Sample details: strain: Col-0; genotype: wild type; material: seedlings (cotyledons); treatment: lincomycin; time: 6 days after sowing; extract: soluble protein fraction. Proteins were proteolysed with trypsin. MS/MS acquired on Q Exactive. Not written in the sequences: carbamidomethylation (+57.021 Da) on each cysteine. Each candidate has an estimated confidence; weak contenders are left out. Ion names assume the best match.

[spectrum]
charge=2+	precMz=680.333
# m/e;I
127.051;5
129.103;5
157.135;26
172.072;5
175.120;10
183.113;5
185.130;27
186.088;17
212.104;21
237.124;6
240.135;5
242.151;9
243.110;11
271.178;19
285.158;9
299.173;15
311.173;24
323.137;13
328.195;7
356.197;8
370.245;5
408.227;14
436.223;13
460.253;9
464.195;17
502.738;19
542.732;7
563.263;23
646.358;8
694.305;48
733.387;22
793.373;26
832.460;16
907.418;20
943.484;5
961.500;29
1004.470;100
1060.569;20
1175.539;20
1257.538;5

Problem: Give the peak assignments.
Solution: 175.120 -> y1 +R, 464.195 -> y3 +CE, 563.263 -> y4 +V, 694.305 -> y5 +M, 793.373 -> y6 +V, 907.418 -> y7 +N, 1004.470 -> y8 +P, 502.738 -> y8++, 1175.539 -> y10 +GN, 185.130 -> b2 +LA, 242.151 -> b3 +G, 356.197 -> b4 +N, 436.223 -> b5-NH3, 157.135 -> a2, 172.072 -> int(GN), 212.104 -> int(NP), 243.110 -> int(AGN), 311.173 -> int(PNV)

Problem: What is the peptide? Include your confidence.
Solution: LAGNPNVMVCER
Confidence: very strong
Lower-ranked matches: -

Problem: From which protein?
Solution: 2-dehydro-3-deoxyphosphooctonate aldolase 1 (KDSA1, Q9AV97), residues 155 to 166 (shared; other genes: 6).

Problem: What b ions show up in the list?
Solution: b2, b3 and b4.

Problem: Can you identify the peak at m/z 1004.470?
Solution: The peak at m/z 1004.470 belongs to y8, i.e. the last 8 residues (PNVMVCER), charge 1+.

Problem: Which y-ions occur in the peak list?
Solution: y1, y3, y4, y5, y6, y7, y8 and y10.